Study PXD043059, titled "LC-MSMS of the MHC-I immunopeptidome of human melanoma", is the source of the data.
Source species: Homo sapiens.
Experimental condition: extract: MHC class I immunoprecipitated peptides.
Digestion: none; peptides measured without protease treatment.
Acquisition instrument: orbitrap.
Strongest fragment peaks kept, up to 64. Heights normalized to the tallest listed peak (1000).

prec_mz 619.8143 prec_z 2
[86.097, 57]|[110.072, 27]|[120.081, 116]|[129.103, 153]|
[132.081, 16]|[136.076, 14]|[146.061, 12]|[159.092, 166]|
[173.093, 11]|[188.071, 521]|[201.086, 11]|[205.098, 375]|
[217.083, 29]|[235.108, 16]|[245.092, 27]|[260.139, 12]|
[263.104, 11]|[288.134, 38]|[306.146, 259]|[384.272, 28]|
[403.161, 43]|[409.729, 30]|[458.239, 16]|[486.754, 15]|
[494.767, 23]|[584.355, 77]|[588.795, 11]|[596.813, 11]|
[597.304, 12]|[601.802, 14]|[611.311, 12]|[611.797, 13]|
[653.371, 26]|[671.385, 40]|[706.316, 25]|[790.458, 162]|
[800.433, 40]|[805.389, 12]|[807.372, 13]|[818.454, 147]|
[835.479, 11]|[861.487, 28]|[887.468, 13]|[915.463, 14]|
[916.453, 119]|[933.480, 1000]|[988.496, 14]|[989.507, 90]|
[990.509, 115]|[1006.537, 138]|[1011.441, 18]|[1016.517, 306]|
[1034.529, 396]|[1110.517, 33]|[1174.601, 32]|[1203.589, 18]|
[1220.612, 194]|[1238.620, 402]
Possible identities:
1. KVRAESFDTW	99%
Precursor mass error: +4.0 ppm
Matched intensity: 72%
Cleavages seen: 7 of 9
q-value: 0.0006
From protein: Lysine-specific demethylase 5C (KDM5C, P41229)
Residues: 764-773
Taxon: Homo sapiens
Peak identities:
- 205.098: y1
- 306.146: y2
- 1110.517: y9
- 384.272: b3
- 584.355: b5
- 671.385: b6
- 818.454: b7
- 409.729: b7²⁺
- 933.480: b8
- 1034.529: b9
- 288.134: y2-H2O
- 403.161: y3-H2O
- 653.371: b6-H2O
- 915.463: b8-H2O
- 916.453: b8-NH3
- 458.239: b8-H2O²⁺
- 1016.517: b9-H2O
- 790.458: a7
- 1006.537: a9
- 1238.620: prec
- 173.093: int(AE-CO)
- 201.086: int(AE)
- 217.083: int(ES)
- 235.108: int(SF)
- 263.104: int(FD)
- 120.081: immonium F
- 159.092: immonium W